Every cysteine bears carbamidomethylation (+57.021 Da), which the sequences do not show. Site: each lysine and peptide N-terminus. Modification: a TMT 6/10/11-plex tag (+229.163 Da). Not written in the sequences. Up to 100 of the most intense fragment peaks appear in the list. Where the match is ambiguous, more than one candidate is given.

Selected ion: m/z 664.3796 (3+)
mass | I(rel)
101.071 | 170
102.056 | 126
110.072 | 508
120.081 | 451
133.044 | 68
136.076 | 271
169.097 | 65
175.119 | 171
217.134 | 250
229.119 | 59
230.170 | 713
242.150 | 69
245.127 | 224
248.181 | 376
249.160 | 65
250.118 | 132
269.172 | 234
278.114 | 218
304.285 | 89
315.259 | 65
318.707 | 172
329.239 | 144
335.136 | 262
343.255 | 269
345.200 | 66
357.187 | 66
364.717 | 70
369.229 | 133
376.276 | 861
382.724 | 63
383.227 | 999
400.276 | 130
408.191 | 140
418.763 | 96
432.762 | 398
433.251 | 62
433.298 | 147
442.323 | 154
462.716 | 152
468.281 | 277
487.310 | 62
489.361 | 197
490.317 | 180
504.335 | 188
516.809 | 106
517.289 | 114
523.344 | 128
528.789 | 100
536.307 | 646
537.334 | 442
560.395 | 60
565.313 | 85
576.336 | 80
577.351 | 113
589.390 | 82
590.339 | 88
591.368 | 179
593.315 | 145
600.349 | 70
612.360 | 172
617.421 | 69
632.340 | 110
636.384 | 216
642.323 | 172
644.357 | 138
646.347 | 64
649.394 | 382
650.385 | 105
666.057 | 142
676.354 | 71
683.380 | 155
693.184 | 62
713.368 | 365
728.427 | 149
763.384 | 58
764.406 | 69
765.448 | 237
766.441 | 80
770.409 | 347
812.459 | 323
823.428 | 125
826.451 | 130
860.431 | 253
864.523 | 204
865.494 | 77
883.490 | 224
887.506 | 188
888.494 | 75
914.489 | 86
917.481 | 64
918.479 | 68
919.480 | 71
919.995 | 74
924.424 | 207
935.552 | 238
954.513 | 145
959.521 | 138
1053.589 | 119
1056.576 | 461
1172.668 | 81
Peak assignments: y1 = 376.276; y2 = 536.307; y3 = 649.394; y4 = 812.459; y5 = 959.521; y6 = 1056.576; y6²⁺ = 528.789; b1 = 329.239; b2 = 400.276; b3 = 537.334; b3²⁺ = 269.172; b4²⁺ = 318.707; b5 = 765.448; b5²⁺ = 383.227; b6 = 864.523; b6²⁺ = 432.762; b7 = 935.552; b7²⁺ = 468.281; b8²⁺ = 516.809; b9²⁺ = 590.339; y12-NH3²⁺ = 823.428; internal AP = 169.097; internal PF-CO = 217.134; internal VE = 229.119; internal PF = 245.127; internal PFY = 408.191; imm(E) = 102.056; imm(H) = 110.072; imm(F) = 120.081; imm(C(cam)) = 133.044; imm(Y) = 136.076; cleaved tag = 230.170
Potential peptides:
* VAHVEVAPFYICK (secure)
PTMs: only the fixed ones; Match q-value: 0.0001; Source protein: Solute carrier family 53 member 1 (Xpr1, A0A8I6GL93); Residues: 177-189; Species: Rattus norvegicus; Residues the ladder does not order: none

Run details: Sample from Rattus norvegicus. The sample: material: adenohypophysis; multiplexed conditions: negative control and GnRH (gonadorelin) treated. Proteins were subjected to digestion with trypsin. Spectra were acquired by HCD fragmentation; the instrument was Q Exactive HF.